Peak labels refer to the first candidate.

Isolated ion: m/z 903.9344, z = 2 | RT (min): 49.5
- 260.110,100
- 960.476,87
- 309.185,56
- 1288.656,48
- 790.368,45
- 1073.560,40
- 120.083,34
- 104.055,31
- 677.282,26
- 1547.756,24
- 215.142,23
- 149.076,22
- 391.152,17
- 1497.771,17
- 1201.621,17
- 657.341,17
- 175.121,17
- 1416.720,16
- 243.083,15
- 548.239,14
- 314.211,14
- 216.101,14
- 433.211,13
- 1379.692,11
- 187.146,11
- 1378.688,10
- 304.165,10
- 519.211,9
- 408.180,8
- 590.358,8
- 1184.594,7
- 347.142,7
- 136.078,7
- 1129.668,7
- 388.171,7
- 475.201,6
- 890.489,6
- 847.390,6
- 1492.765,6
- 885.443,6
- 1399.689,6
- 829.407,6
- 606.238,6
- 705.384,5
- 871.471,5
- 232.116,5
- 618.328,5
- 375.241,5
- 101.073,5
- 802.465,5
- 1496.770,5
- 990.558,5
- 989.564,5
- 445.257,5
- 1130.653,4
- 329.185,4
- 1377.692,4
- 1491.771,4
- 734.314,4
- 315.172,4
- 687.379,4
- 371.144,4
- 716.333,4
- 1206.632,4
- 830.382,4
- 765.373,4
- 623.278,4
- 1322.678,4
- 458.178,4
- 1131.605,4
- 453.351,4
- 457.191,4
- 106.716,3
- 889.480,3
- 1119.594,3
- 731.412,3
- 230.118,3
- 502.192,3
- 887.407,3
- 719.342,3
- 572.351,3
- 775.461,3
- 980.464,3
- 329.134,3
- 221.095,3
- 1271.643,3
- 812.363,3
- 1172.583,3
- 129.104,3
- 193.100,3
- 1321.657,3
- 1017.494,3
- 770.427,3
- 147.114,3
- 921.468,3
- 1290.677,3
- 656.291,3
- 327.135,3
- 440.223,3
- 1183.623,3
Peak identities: 175.12 y1 +R | 304.17 y2 +E | 433.21 y3 +E | 548.24 y4 +D | 677.28 y5 +E | 790.37 y6 +I | 960.48 y8 +GI | 1073.56 y9 +L | 1201.62 y10 +Q | 1288.66 y11 +S | 1416.72 y12 +Q | 1547.76 y13 +M | 260.11 b2 +MQ | 391.15 b3 +M | 519.21 b4 +Q | 847.39 b7 +SQL | 1017.49 b9 +GI | 885.44 y7-H2O | 1184.59 y10-NH3 | 1399.69 y12-NH3 | 765.37 y13-H2O²⁺ | 829.41 y14-H2O²⁺ | 243.08 b2-NH3 | 232.12 a2 | 216.10 int. QS | 329.13 int. MQS-H2O | 329.19 int. SQL | 347.14 int. MQS | 388.17 int. QMQ | 475.20 int. QMQS | 101.07 imm Q | 104.06 imm M
Ranking:
1. MQMQSQLGIIEDEER (0.99)
Modified residues: none
Protein's organism: Leuconostoc gasicomitatum
Measured neutral mass: 1805.854 Da

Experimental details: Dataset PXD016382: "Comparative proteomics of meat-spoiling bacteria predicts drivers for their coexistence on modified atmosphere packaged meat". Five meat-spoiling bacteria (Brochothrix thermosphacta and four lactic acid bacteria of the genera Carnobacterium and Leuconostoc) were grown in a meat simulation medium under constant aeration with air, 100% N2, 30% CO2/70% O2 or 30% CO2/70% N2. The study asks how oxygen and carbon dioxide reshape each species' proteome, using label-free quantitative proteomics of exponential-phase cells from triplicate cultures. Proteolysis was carried out with trypsin. Note that the data were acquired on Q Exactive HF-X with HCD fragmentation.